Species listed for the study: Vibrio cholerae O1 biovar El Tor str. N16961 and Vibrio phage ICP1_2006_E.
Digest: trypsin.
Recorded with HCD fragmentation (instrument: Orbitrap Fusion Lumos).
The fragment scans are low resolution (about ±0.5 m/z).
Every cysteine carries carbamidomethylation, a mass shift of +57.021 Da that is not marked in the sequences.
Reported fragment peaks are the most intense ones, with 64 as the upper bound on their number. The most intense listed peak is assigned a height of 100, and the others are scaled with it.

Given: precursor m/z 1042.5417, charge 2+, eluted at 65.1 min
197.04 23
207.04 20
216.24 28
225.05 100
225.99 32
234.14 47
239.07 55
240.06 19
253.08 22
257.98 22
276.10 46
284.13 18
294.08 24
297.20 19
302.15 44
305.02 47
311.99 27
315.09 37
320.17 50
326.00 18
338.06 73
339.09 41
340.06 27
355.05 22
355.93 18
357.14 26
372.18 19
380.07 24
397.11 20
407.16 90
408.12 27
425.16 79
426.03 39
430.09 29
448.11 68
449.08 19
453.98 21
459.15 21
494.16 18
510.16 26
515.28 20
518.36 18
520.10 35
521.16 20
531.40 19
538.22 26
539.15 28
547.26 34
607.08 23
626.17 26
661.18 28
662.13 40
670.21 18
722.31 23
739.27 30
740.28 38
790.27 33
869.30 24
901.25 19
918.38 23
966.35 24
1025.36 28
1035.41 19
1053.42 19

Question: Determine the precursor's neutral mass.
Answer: 2083.069 Da, which is the difference m/z − 1.00728 multiplied by 2.

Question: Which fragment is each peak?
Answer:
ion	m/z
y2 +SK	234.14
y3 +A	305.02
y4 +E(me)	448.11
y5 +V	547.26
y6 +N	661.18
y7 +E	790.27
y8 +Q	918.38
b3 +LSH	338.06
b4 +S	425.16
b5 +I	538.22
b7 +SN	739.27
b10 +LSN	1053.42
y4-H2O	430.09
b3-H2O	320.17
b4-H2O	407.16
b5-H2O	520.10
b7-NH3	722.31
b10-H2O	1035.41
a4	397.11
a5	510.16
b4-H2O 13C	408.12
y4 13C	449.08

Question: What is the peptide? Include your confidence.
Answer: LSHSISNLSNIQENVE(me)ASK (prob. 0.90)

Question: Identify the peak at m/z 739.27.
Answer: m/z 739.27 is due to b7, that is, the first 7 residues (LSHSISN), charge 1+.

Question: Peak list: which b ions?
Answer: b3, b4, b5, b7 and b10.